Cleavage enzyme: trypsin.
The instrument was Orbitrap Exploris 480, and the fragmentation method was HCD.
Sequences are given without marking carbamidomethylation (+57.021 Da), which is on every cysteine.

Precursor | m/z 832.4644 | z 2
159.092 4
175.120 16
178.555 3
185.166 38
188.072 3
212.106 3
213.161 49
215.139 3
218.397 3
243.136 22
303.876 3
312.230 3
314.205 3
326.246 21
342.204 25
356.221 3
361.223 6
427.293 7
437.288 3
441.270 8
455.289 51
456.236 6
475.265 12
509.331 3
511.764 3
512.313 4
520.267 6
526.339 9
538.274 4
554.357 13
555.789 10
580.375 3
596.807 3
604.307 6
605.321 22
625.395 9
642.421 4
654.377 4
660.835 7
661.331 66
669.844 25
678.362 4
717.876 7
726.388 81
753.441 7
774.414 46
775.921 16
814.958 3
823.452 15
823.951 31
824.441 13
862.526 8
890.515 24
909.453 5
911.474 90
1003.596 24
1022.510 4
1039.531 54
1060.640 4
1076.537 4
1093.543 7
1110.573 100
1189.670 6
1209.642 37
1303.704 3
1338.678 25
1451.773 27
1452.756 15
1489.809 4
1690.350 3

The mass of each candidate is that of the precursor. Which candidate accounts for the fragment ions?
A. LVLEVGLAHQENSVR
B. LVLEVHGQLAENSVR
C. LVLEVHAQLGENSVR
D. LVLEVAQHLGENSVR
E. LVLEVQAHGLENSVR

Answer D: LVLEVAQHLGENSVR.

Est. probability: 0.99
Assignments:
ion	m/z
y1	175.120
a2	185.166
b2	213.161
int(LE-CO)	215.139
int(LE)	243.136
b3	326.246
int(VLE)	342.204
y3	361.223
a4	427.293
int(VLEV)	441.270
b4	455.289
y8^2	456.236
y4	475.265
y9^2	520.267
b5	554.357
y10^2	555.789
y11-NH3^2	596.807
y5	604.307
y11^2	605.321
b6	625.395
y12-H2O^2	660.835
y6	661.331
y12^2	669.844
y13-NH3^2	717.876
y13^2	726.388
y7	774.414
y14^2	775.921
precursor-H2O^2	823.452
precursor-NH3^2	823.951
b8	890.515
y8	911.474
b9	1003.596
y9-NH3	1022.510
y9	1039.531
y10-NH3	1093.543
y10	1110.573
b11	1189.670
y11	1209.642
b12	1303.704
y12	1338.678
y13	1451.773
b14	1489.809